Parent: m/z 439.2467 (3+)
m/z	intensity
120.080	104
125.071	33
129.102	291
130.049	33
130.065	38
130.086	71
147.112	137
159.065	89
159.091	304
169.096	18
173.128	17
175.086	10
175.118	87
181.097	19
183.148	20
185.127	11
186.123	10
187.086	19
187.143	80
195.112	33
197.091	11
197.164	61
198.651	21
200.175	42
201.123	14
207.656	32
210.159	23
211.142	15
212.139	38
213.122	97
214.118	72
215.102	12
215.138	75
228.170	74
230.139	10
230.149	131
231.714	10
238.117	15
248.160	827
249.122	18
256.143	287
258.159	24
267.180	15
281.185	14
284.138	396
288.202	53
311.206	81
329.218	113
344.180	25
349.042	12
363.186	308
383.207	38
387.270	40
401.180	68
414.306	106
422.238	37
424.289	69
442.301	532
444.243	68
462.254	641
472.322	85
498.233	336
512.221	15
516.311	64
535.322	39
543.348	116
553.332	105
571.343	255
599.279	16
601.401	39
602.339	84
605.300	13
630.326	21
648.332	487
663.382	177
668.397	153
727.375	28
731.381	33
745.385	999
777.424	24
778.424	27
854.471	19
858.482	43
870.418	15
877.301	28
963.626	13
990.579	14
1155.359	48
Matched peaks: 147.112: y_1 +K, 248.160: y_2 +T, 363.186: y_3 +D, 462.254: y_4 +V, 648.332: y_5 +W, 745.385: y_6 +P, 228.170: b_2 +KV, 329.218: b_3 +T, 442.301: b_4 +I, 571.343: b_5 +E, 668.397: b_6 +P, 854.471: b_7 +W, 129.102: y_1-H2O, 130.086: y_1-NH3, 230.149: y_2-H2O, 444.243: y_4-H2O, 630.326: y_5-H2O, 727.375: y_6-H2O, 210.159: b_2-H2O, 211.142: b_2-NH3, 311.206: b_3-H2O, 424.289: b_4-H2O, 553.332: b_5-H2O, 200.175: a_2, 414.306: a_4, 543.348: a_5, 173.128: int VT-CO, 187.143: int TI-CO, 201.123: int VT, 215.102: int VD, 215.138: int TI, 256.143: int PW-CO, 284.138: int PW, 344.180: int TIE, 383.207: int PWV, 401.180: int WVD, 498.233: int PWVD, 599.279: int PWVDT, 159.091: imm(W)
Peptide call: KVTIEPWVDTK
Estimated confidence: confident
Error: -0.1 ppm
Intensity explained: 80%
Backbone bonds with an ion: 9 of 10
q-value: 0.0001
Taxon: Arabidopsis thaliana
Precursor neutral mass: 1314.718 Da

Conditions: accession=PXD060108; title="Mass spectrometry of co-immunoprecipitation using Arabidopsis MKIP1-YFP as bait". The origin of the sample is Arabidopsis thaliana. Sample conditions: strain: Col-0; extract: anti-YFP co-immunoprecipitate. Digested with trypsin. The measurements were made on Q Exactive. Fragment peaks have been charge-reduced to 1+ wherever their charge could be determined.